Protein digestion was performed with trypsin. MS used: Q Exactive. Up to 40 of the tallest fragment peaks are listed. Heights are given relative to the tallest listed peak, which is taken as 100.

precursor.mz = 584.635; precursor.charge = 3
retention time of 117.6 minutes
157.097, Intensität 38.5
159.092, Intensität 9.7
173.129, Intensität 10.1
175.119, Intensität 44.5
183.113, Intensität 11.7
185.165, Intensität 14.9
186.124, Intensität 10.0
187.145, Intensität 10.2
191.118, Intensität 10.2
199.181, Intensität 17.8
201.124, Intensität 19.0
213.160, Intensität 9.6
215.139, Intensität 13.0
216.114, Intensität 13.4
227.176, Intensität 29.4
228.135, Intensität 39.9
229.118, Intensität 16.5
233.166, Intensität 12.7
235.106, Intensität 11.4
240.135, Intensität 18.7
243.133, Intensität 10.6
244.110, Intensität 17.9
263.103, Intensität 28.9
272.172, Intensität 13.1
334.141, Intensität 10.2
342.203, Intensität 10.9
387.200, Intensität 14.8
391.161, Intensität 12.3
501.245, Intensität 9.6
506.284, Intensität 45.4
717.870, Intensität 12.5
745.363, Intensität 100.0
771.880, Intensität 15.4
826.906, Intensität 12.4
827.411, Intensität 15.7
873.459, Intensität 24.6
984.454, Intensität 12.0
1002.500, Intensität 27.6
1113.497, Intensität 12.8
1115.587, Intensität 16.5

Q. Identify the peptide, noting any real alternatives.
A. VGAFDFLEKPFNPDR
Posterior probability: 0.99
Lower-ranked matches: none

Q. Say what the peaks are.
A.
157.097  b(2)
175.119  y(1)
215.139  internal LE-CO
228.135  b(3)
235.106  internal FD-CO
243.133  internal LE
263.103  internal FD
334.141  internal AFD
387.200  y(3)
391.161  internal GAFD
501.245  y(4)
745.363  y(6)
826.906  y(14)++
827.411  y(14)++ M+1
873.459  y(7)
1002.500  y(8)
1115.587  y(9)

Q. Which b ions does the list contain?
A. b2 and b3.

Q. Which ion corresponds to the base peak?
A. m/z 745.363 represents y(6), namely the last 6 residues (PFNPDR), charge 1+.

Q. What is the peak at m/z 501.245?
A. m/z 501.245 is due to y(4), that is, the last 4 residues (NPDR), charge 1+.

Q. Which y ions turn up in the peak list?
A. y1, y3, y4, y6, y7, y8, y9 and y14.